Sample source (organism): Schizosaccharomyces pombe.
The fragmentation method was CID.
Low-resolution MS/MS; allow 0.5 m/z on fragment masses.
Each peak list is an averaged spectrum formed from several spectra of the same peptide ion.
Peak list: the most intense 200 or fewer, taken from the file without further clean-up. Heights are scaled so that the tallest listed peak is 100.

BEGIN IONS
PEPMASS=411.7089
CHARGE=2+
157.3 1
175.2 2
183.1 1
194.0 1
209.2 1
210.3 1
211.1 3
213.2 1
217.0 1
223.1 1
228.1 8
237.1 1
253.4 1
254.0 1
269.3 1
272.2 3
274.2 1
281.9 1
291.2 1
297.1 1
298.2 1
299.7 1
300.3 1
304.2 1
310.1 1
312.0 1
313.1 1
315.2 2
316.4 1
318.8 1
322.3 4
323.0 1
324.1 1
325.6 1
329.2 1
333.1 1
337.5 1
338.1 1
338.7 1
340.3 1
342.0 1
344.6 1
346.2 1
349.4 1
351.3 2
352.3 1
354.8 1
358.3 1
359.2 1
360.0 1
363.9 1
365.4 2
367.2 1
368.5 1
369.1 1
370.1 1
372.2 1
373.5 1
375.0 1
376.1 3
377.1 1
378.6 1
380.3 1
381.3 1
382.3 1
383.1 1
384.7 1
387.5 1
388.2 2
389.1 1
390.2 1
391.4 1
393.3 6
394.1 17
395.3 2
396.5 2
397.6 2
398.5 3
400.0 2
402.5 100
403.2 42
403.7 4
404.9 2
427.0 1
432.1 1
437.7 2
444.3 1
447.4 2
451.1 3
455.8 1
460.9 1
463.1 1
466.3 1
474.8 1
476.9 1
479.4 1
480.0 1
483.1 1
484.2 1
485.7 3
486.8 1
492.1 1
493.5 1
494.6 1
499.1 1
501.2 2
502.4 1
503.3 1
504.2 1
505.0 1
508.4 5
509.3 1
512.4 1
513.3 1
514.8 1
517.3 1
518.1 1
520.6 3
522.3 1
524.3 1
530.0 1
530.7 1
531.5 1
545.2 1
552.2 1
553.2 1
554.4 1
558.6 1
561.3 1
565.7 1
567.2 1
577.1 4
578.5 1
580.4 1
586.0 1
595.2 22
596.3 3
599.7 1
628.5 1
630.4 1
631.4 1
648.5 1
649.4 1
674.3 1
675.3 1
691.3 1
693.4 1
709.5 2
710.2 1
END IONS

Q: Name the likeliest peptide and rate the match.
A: {"LNSGEFR": 0.99}

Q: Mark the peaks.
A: 402.5 (precursor-H2O^2) | 595.2 (y5) | 228.1 (b2) | 508.4 (y4) | 577.1 (y5-H2O) | 322.3 (y2) | 596.3 (y5 iso1) | 451.1 (y3) | 211.1 (b2-NH3) | 509.3 (y4 iso1)

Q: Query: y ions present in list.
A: y2, y3, y4 and y5.

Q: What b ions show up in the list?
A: b2.

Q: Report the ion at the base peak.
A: Identity of m/z 402.5: precursor-H2O^2 - the whole peptide after loss of water.